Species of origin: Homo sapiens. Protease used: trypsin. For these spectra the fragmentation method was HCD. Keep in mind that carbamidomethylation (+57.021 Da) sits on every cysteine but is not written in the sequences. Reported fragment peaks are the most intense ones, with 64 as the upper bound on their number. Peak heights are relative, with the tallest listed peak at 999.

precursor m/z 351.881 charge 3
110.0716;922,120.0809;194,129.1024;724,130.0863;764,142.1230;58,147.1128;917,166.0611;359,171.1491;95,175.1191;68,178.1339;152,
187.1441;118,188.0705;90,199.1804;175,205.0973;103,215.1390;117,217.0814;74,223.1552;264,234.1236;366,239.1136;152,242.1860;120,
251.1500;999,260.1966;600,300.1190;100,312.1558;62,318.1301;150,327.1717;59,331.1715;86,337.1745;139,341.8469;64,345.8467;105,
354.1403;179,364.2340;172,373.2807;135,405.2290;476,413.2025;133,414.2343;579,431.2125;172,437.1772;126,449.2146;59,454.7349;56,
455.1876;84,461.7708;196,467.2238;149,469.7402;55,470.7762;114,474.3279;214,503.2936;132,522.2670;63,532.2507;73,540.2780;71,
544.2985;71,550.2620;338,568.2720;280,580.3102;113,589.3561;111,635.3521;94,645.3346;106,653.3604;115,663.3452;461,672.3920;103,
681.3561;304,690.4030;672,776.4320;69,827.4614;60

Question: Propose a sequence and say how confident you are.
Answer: LLHTDTLLK, 99%

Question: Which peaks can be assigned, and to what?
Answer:
110.07: imm. H
129.10: y1-H2O
130.09: y1-NH3
147.11: y1
187.14: y3²⁺
199.18: a2
215.14: internal TL
217.08: internal TD
223.16: internal LH-CO
239.11: internal HT
242.19: y2-H2O
251.15: internal LH
260.20: y2
300.12: internal TDT-H2O
318.13: internal TDT
354.14: internal HTD
364.23: b3
373.28: y3
405.23: y7-H2O²⁺
414.23: y7²⁺
431.21: internal TDTL
455.19: internal HTDT
461.77: y8-H2O²⁺
467.22: internal LHTD
470.78: y8²⁺
474.33: y4
580.31: b5
589.36: y5
653.36: a6
663.35: b6-H2O
672.39: y6-H2O
681.36: b6
690.40: y6
776.43: b7-H2O
827.46: y7

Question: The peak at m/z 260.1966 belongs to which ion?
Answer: Identity of m/z 260.1966: y2 - the last 2 residues (LK), charge 1+.

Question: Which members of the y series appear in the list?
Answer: y1, y2, y3, y4, y5, y6, y7 and y8.

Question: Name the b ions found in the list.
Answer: b3, b5 and b6.

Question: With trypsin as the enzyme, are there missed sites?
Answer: No.